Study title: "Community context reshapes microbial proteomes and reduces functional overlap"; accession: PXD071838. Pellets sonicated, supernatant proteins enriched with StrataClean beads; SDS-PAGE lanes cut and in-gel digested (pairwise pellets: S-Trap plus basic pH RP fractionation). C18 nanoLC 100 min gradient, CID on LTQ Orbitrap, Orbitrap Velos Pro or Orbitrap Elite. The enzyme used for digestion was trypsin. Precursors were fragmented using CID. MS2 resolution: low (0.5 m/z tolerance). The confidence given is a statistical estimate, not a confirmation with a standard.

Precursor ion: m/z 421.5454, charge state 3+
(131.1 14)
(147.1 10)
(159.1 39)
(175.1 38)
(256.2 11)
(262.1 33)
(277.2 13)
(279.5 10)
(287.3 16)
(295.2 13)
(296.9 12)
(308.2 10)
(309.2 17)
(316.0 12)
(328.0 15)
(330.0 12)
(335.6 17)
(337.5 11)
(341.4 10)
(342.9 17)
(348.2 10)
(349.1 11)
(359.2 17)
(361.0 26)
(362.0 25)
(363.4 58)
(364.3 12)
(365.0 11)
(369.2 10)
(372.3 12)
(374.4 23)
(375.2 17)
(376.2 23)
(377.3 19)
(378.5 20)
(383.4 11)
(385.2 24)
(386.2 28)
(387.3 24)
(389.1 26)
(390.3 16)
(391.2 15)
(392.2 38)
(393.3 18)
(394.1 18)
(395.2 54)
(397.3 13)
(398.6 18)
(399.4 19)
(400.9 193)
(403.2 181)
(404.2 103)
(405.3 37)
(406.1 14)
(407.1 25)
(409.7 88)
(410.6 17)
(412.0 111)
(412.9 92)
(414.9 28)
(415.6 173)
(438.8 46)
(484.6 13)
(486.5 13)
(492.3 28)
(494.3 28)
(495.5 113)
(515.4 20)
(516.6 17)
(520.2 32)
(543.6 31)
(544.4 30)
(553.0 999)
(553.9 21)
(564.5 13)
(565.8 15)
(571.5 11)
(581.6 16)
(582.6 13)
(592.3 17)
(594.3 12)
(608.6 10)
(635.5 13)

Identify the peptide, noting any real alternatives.
GTDIKLDEESR (confidence 99%)

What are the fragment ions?
553.0 → y9^2+
415.6 → prec-18^3+
495.5 → y8^2+
438.8 → y7^2+
159.1 → b2
175.1 → y1
262.1 → y2
520.2 → y4

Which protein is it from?
Protein translocase subunit SecA (secA, A0A1M5ZS08, Butyrivibrio fibrisolvens), residues 510 to 520.

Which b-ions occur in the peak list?
b2.

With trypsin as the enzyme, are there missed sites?
The chain stayed uncut after K5, which makes 1.

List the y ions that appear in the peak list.
y1, y2, y4, y7, y8 and y9.